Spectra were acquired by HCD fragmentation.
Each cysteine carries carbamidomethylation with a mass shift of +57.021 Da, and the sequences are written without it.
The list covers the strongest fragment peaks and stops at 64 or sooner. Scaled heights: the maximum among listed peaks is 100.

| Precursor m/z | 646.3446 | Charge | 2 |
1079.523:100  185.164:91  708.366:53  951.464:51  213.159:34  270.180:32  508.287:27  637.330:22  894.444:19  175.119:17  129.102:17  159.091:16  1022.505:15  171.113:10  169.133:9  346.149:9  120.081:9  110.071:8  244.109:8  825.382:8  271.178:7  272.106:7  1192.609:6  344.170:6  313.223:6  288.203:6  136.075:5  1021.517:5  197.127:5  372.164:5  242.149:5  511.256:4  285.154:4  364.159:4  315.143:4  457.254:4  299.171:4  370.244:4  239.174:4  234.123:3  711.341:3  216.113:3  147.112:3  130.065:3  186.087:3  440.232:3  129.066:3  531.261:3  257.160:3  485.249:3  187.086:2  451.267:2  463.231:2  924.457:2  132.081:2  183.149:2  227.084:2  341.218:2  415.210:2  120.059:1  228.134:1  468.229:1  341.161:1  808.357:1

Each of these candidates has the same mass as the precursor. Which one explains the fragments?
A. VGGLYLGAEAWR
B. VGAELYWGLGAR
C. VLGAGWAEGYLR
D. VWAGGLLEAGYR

Best fit: C

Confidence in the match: high, 99%
Fragment annotation: internal GA 129.07 | Imm-Y 136.08 | Imm-W 159.09 | internal LG 171.11 | y1 175.12 | a2 185.16 | internal GAG 186.09 | b2 213.16 | internal GW-CO 216.11 | internal LGA 242.15 | internal GW 244.11 | b3 270.18 | y2-NH3 271.18 | y2 288.20 | internal LGAG 299.17 | a4 313.22 | internal AGW 315.14 | b4 341.22 | internal GAGW 372.16 | y3 451.27 | y4 508.29 | y10-H2O++ 531.26 | y5 637.33 | y6 708.37 | y7 894.44 | y8 951.46 | y9 1022.51 | y10 1079.52 | y11 1192.61